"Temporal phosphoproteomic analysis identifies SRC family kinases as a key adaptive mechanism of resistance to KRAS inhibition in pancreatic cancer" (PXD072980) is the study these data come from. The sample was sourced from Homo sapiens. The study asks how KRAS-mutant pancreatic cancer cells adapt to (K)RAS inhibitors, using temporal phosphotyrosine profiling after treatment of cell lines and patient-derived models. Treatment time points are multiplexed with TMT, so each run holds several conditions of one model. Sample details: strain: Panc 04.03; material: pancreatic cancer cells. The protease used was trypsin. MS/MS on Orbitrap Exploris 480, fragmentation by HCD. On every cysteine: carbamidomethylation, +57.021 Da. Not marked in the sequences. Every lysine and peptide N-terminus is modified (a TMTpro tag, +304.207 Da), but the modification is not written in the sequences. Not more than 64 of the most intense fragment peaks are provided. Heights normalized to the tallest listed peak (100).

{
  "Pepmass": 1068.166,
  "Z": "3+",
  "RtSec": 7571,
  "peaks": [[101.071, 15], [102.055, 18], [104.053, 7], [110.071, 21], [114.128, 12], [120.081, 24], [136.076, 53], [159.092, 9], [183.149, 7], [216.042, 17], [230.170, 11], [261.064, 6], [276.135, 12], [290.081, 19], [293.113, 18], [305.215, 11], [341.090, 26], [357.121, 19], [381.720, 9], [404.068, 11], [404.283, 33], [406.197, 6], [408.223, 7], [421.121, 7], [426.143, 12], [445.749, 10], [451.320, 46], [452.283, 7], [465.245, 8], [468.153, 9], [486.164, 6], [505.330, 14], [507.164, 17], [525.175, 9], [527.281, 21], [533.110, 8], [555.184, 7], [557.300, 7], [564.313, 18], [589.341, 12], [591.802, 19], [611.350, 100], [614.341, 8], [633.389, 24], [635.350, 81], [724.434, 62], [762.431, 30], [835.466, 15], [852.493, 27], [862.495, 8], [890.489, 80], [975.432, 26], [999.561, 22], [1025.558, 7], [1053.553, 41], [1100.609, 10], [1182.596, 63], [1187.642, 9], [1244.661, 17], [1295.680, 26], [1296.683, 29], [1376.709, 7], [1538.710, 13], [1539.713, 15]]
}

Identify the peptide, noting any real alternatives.
VTQEQYELY[+79.9663]CEMGSTFQLCK (99%)

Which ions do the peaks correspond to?
| m/z | ion |
|---|---|
| 451.320 | y1 |
| 611.350 | y2 |
| 724.434 | y3 |
| 852.493 | y4 |
| 999.561 | y5 |
| 1100.609 | y6 |
| 1187.642 | y7 |
| 1244.661 | y8 |
| 404.283 | b1 |
| 505.330 | b2 |
| 633.389 | b3 |
| 762.431 | b4 |
| 890.489 | b5 |
| 1053.553 | b6 |
| 1182.596 | b7 |
| 1295.680 | b8 |
| 1538.710 | b9 |
| 835.466 | y4-NH3 |
| 862.495 | a5 |
| 1025.558 | a6 |
| 276.135 | internal FQ |
| 290.081 | internal CE |
| 293.113 | internal YE |
| 357.121 | internal LY[+79.9663] |
| 404.068 | internal Y[+79.9663]C |
| 406.197 | internal YEL |
| 421.121 | internal CEM |
| 468.153 | internal ELY[+79.9663]-H2O |
| 486.164 | internal ELY[+79.9663] |
| 533.110 | internal Y[+79.9663]CE |
| 101.071 | imm. Q |
| 102.055 | imm. E |
| 104.053 | imm. M |
| 120.081 | imm. F |
| 136.076 | imm. Y |
| 216.042 | imm. Y(ph) |
| 305.215 | whole tag |
| 1296.683 | b8 iso1 |
| 1539.713 | b9 iso1 |